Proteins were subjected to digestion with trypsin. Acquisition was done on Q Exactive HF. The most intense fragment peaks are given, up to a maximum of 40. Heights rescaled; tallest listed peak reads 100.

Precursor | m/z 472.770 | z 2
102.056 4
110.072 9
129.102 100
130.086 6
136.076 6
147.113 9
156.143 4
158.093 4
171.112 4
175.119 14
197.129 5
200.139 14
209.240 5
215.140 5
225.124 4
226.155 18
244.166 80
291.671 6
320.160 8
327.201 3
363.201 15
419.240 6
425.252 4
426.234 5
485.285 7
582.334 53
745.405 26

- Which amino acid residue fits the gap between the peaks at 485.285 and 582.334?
  The separation is 97.049, consistent with proline (P) at residue mass 97.053.

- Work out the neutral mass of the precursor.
  Result 943.525 Da; calc: (m/z − 1.00728) × 2.

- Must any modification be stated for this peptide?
  No, none.

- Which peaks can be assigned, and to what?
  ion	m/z
y1 +R	175.119
y4 +PVN	485.285
y5 +P	582.334
y5^2	291.671
y6 +Y	745.405
b2 +AK	200.139
b3 +Y	363.201
y1-NH3	158.093
imm(Y)	136.076

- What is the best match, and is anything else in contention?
  1) AKYPPVNR	firm

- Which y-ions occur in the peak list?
  y1, y4, y5 and y6.